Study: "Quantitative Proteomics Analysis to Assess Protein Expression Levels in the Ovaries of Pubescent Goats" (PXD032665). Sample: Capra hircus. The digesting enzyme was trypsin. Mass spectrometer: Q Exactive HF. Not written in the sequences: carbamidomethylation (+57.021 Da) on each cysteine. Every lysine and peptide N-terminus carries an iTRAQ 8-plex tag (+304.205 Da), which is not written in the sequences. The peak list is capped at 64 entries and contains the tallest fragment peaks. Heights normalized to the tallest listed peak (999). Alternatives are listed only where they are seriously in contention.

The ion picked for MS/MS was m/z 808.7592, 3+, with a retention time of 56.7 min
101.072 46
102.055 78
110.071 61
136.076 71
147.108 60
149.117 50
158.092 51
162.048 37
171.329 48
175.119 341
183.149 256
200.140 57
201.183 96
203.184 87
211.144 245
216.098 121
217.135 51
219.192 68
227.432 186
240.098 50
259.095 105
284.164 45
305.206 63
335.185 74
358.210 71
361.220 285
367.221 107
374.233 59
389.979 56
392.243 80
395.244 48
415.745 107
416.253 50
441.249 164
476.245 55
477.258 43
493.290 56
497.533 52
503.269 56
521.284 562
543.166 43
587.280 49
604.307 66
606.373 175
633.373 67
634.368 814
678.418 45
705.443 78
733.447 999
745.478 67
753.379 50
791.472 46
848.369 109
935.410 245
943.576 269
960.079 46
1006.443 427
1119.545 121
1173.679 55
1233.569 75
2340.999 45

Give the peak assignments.
101.072 (Imm-Q); 102.055 (Imm-E); 158.092 (y1-NH3+); 175.119 (y1+); 183.149 (int(PL-CO)); 211.144 (int(PL)); 216.098 (int(TN)); 358.210 (int(PLF)); 361.220 (y3+); 392.243 (b1+); 476.245 (y4+); 493.290 (a2+); 503.269 (b2-H2O+); 521.284 (b2+); 587.280 (y5-NH3+); 604.307 (y5+); 606.373 (a3+); 634.368 (b3+); 705.443 (a4+); 733.447 (b4+); 848.369 (y7+); 935.410 (y8+); 943.576 (b6+); 1006.443 (y9+); 1119.545 (y10+); 1173.679 (b8-H2O+); 1233.569 (y11+)

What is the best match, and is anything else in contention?
SEIVPLFTNLASDEQDSVR
Assignment confidence: confident